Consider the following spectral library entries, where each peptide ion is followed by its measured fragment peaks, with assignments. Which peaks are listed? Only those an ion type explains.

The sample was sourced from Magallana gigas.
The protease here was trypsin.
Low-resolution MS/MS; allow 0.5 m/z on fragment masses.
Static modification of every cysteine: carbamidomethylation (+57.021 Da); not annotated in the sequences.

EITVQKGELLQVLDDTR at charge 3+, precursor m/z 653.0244
1111.54 (9%) = b10, 1094.69 (7%) = b10-18 13C, 1093.65 (12%) = b10-18,
998.55 (8%) = b9, 981.51 (16%) = b9-18 13C, 980.53 (26%) = b9-18,
891.89 (8%) = b16^2+, 858.18 (67%) = y15^2+, 847.56 (13%) = y7 13C,
846.48 (42%) = y7, 841.32 (10%) = b15^2+, 807.50 (10%) = y14^2+,
783.80 (14%) = b14^2+, 757.92 (16%) = y13^2+, 726.61 (39%) = b13^2+,
718.34 (71%) = y6, 699.64 (8%) = b6, 693.80 (8%) = y12^2+,
670.07 (67%) = b12^2+, 661.09 (71%) = b12-18^2+, 619.32 (100%) = y5,
611.57 (31%) = b11-18^2+, 601.30 (10%) = y10^2+ or y5-18, 556.21 (22%) = b10^2+,
547.51 (38%) = b10-18^2+, 507.31 (21%) = y4 13C, 506.19 (70%) = y4,
490.93 (17%) = b9-18^2+, 480.45 (7%) = y8^2+, 443.65 (7%) = b8^2+,
425.28 (13%) = b4-18, 423.86 (12%) = y7^2+, 391.31 (13%) = y3,
276.28 (16%) = y2
Confidence: secure

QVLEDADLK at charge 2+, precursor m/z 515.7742
804.44 (1%) = y7 13C, 803.42 (5%) = y7, 771.37 (2%) = b7,
691.36 (2%) = y6 13C, 690.36 (7%) = y6, 562.30 (2%) = y5 13C,
561.28 (11%) = y5, 506.88 (100%) = precursor-18^2+, 453.28 (4%) = b4-17,
446.35 (3%) = y4, 402.37 (8%) = y7^2+, 324.27 (3%) = b3-17,
260.30 (3%) = y2
Confidence: secure